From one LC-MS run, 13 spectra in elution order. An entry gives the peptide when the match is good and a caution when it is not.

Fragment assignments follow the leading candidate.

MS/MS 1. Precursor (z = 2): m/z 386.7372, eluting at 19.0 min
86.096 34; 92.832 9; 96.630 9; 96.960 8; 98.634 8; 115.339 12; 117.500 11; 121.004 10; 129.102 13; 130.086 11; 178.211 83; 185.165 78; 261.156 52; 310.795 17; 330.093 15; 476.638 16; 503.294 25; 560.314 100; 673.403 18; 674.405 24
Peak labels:
86.10 → imm. L/I
129.10 → y1-H2O
130.09 → y1-NH3
185.17 → a2
261.16 → y3
503.29 → y4
560.31 → y5
673.40 → y6
Call: VIGK(+114.04)GGK (confidence 98%)

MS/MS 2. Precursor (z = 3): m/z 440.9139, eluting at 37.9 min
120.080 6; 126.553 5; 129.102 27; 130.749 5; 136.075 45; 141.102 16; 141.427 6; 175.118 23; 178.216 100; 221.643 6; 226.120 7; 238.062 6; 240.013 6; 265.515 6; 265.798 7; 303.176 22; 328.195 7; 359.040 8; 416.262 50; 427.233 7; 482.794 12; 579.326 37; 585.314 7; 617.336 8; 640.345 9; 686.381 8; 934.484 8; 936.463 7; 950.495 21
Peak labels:
136.08 → imm. Y
175.12 → y1
303.18 → y2
416.26 → y3
579.33 → y4
950.50 → y7
Call: KK(+114.04)EELYLQR (confidence 85%) / K(+114.04)KEELYLQR (confidence 15%)

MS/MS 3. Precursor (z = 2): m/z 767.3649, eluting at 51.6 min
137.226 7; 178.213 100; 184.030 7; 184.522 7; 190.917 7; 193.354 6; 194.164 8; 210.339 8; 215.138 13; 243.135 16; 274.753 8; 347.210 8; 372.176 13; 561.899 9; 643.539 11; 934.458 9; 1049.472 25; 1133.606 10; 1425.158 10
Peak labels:
215.14 → a2
243.14 → b2
372.18 → b3
934.46 → y7
1049.47 → y8
Call: LEELDADK(+114.04)AEMR (confidence 90%)

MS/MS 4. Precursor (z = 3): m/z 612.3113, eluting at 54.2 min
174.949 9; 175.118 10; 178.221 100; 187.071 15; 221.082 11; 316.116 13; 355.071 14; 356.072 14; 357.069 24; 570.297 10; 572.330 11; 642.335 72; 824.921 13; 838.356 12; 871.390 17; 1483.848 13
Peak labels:
175.12 → y1
187.07 → b2
316.12 → b3
642.34 → y5
Call: GEELK(+114.04)GHNTLPSPWR (confidence 90%)

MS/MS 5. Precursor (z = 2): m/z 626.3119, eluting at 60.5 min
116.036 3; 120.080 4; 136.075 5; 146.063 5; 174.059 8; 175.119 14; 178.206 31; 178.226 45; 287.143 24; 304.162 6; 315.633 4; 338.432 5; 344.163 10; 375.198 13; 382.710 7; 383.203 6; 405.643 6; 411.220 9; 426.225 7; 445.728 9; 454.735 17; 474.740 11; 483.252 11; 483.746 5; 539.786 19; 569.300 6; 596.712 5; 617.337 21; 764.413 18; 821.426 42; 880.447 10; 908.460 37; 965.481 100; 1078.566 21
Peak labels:
120.08 → imm. F
146.06 → a1
174.06 → b1
175.12 → y1
287.14 → b2
304.16 → y2
344.16 → b3
375.20 → y3
382.71 → y5²⁺
411.22 → y6²⁺
445.73 → y7-H2O²⁺
454.74 → y7²⁺
474.74 → b8²⁺
483.25 → y8²⁺
539.79 → y9²⁺
617.34 → y4
764.41 → y5
821.43 → y6
908.46 → y7
965.48 → y8
1078.57 → y9
Call: (+42.01)-MLGSGFK(+114.04)AER (confidence 99%)

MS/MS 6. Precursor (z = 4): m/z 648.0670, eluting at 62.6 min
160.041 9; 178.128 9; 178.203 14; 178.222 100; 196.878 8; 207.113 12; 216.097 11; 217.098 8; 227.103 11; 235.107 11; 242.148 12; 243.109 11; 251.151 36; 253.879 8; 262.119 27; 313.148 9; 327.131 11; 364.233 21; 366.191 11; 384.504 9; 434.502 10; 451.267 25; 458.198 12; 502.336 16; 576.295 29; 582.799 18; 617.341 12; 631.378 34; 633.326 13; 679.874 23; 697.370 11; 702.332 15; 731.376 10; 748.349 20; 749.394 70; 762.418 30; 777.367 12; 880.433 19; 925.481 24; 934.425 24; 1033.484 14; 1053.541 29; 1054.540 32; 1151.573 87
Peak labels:
216.10 → int(TN)
227.10 → int(PE)
243.11 → int(NQ)
251.15 → b2
313.15 → int(NTP)
364.23 → b3
366.19 → b7-H2O²⁺
451.27 → b4
458.20 → int(TNQN)
502.34 → y3
576.30 → y8²⁺
617.34 → b6-H2O
631.38 → y4
749.39 → b7
762.42 → y5
880.43 → b8
925.48 → y6
1151.57 → y8
Call: LHISPSNMTNQNTPEYMEK(+114.04)IK (confidence 95%)

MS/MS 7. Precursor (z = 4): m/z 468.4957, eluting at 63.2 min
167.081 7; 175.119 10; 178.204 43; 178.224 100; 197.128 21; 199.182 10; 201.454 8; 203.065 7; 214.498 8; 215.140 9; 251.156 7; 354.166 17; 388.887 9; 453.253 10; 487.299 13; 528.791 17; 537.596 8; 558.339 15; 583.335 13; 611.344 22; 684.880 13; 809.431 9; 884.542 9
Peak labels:
175.12 → y1
215.14 → a2
354.17 → b3-H2O
388.89 → y9³⁺
453.25 → y8-NH3²⁺
487.30 → y4
558.34 → y5
611.34 → y10²⁺
684.88 → y11²⁺
809.43 → y7
Call: ELEMFGK(+114.04)LNHANVVR (confidence 99%)

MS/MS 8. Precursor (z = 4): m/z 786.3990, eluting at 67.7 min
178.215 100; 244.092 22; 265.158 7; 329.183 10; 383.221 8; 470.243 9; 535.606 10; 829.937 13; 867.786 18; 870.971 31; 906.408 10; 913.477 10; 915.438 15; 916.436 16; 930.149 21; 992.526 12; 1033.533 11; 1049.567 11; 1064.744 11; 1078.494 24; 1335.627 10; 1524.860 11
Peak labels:
244.09 → b3
829.94 → y15²⁺
867.79 → y22³⁺
915.44 → y8
916.44 → y8 M+1
1078.49 → y9
1335.63 → y12
Call: GADINAPDK(+114.04)HHITPLLSAVYEGHVSC(+57.02)VK (confidence 60%)

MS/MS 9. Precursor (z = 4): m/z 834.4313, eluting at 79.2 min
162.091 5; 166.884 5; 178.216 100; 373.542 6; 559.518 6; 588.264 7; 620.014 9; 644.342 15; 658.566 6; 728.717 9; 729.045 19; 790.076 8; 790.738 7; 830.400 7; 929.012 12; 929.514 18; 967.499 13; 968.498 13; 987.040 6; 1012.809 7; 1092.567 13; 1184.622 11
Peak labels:
588.26 → y5
644.34 → b5
728.72 → y18³⁺
729.05 → y18³⁺ M+1
790.08 → y20³⁺
929.01 → y15²⁺
929.51 → y15²⁺ M+1
967.50 → b8
968.50 → b8 M+1
1092.57 → y18²⁺
1184.62 → y20²⁺
Call: KLEC(+57.02)LPPEPSPDDPESVK(+114.04)IIFKLPNDSR (confidence 45%) / KLEC(+57.02)LPPEPSPDDPESVKIIFK(+114.04)LPNDSR (confidence 15%)

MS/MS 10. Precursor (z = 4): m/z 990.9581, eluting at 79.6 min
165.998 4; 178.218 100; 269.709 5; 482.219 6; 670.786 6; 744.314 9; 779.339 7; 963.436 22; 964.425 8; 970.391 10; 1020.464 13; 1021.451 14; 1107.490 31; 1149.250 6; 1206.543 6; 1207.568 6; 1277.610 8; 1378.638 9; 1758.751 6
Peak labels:
482.22 → y3
670.79 → b11²⁺
744.31 → b12²⁺
779.34 → y6
963.44 → y8
970.39 → b8
1020.46 → y9
1107.49 → y10
1206.54 → y11
1277.61 → y12
Call: HHYMDGQTPC(+57.02)LFVSSK(+114.04)ADLPEGVAVSGPSPAEFC(+57.02)R (confidence 90%)

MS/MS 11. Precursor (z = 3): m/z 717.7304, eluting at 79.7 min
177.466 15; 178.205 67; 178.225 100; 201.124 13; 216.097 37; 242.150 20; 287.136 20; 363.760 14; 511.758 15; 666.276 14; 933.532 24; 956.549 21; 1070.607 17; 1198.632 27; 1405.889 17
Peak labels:
216.10 → b2
287.14 → b3
956.55 → y7
1070.61 → y8
1198.63 → y9
Call: SQAPTLELLQNPK(+114.04)EVLTR (confidence 90%)

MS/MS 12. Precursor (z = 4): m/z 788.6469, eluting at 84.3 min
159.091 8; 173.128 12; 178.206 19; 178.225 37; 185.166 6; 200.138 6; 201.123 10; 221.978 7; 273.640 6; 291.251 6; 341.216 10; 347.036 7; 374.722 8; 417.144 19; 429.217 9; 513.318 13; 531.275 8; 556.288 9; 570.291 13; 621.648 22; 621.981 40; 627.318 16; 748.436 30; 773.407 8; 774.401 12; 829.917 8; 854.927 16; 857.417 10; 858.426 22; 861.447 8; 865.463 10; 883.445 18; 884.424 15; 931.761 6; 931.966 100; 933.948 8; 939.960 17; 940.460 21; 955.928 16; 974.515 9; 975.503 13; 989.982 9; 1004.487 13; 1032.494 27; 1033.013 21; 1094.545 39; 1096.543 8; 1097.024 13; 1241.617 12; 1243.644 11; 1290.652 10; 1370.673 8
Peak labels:
173.13 → int(TV-CO)
201.12 → int(TV)
429.22 → b8-H2O²⁺
513.32 → y4
531.28 → b10²⁺
556.29 → b5
570.29 → y14³⁺
621.65 → y16³⁺
621.98 → y16³⁺ M+1
627.32 → b6
773.41 → y6
774.40 → b7
854.93 → y14²⁺
858.43 → b8-NH3
883.45 → y15²⁺
931.97 → y16²⁺
974.52 → b9
1094.55 → y9
1241.62 → y10
Call: AGNK(+114.04)AAFTVSLDPGPLEQFPHSMEPQLR (confidence 90%)

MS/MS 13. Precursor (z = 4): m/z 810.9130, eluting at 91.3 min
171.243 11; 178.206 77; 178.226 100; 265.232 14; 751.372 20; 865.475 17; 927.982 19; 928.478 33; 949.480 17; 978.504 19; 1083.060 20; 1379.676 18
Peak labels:
751.37 → b7
1083.06 → y17²⁺
1379.68 → y10
Call: IHVQGTDLPDPIATFQQLDQEYK(+114.04)INSR (confidence 60%)

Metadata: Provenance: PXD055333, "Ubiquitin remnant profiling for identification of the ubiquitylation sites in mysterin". The sample comes from Homo sapiens. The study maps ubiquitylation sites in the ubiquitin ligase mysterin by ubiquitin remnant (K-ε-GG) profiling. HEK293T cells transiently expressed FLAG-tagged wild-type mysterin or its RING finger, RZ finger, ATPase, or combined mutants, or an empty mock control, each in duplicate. Sample details: strain: HEK293T; material: cells; genotype: mysterin RZ finger mutant (H4509A) overexpression; extract: K-ε-GG ubiquitin remnant peptide enrichment. Digested with trypsin. The mass spectrometer used was Orbitrap Fusion Lumos, with HCD as the fragmentation method.